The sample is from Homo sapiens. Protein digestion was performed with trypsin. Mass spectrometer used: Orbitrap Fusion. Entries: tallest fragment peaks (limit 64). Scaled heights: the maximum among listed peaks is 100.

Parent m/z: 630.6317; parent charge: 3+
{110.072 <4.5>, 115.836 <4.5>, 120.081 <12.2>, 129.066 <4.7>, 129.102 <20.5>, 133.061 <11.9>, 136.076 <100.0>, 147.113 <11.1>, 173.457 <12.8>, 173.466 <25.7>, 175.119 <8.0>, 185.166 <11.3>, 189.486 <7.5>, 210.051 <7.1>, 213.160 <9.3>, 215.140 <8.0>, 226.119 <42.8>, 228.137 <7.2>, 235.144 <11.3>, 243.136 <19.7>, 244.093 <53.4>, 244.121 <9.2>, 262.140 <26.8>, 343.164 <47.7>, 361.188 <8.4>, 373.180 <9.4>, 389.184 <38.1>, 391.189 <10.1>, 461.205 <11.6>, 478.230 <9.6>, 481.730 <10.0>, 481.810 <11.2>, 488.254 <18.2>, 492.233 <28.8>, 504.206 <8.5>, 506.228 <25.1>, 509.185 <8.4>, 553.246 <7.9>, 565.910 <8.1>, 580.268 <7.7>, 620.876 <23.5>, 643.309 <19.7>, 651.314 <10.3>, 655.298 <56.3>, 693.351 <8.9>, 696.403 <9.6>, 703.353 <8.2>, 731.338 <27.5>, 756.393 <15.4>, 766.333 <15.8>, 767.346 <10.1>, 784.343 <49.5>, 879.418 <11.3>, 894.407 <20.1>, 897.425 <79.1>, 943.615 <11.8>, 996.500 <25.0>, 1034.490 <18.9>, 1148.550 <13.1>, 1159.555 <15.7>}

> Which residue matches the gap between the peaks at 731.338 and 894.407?
Difference 163.069, in line with tyrosine (Y) (residue mass 163.063).

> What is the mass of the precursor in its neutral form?
1888.873 Da = 3 × (m/z − 1.00728).

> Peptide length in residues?
15 residues long.

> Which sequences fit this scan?
1. DQVYPQYVIEYTEDK	very strong

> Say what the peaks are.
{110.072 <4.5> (?), 115.836 <4.5> (?), 120.081 <12.2> (?), 129.066 <4.7> (?), 129.102 <20.5> (y1-H2O), 133.061 <11.9> (?), 136.076 <100.0> (imm. Y), 147.113 <11.1> (y1), 173.457 <12.8> (?), 173.466 <25.7> (?), 175.119 <8.0> (?), 185.166 <11.3> (internal VI-CO), 189.486 <7.5> (?), 210.051 <7.1> (?), 213.160 <9.3> (internal VI), 215.140 <8.0> (internal IE-CO), 226.119 <42.8> (internal PQ), 228.137 <7.2> (internal QV), 235.144 <11.3> (?), 243.136 <19.7> (internal IE), 244.093 <53.4> (b2), 244.121 <9.2> (?), 262.140 <26.8> (y2), 343.164 <47.7> (b3), 361.188 <8.4> (?), 373.180 <9.4> (y3-H2O), 389.184 <38.1> (internal YPQ), 391.189 <10.1> (y3), 461.205 <11.6> (?), 478.230 <9.6> (a4), 481.730 <10.0> (?), 481.810 <11.2> (?), 488.254 <18.2> (internal QVYP), 492.233 <28.8> (y4), 504.206 <8.5> (?), 506.228 <25.1> (b4), 509.185 <8.4> (?), 553.246 <7.9> (?), 565.910 <8.1> (?), 580.268 <7.7> (?), 620.876 <23.5> (?), 643.309 <19.7> (?), 651.314 <10.3> (?), 655.298 <56.3> (y5), 693.351 <8.9> (?), 696.403 <9.6> (?), 703.353 <8.2> (?), 731.338 <27.5> (b6), 756.393 <15.4> (?), 766.333 <15.8> (y6-H2O), 767.346 <10.1> (?), 784.343 <49.5> (y6), 879.418 <11.3> (y7-H2O), 894.407 <20.1> (b7), 897.425 <79.1> (y7), 943.615 <11.8> (?), 996.500 <25.0> (y8), 1034.490 <18.9> (?), 1148.550 <13.1> (?), 1159.555 <15.7> (y9)}

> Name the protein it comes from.
Zinc finger CCCH-type antiviral protein 1 (ZC3HAV1, Q7Z2W4), residues 883 to 897.

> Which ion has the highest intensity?
Peak at m/z 136.076, assigned imm. Y: the immonium ion of tyrosine.

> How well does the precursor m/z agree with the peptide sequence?
The computed m/z is 630.6316; the error is therefore +0.1 ppm.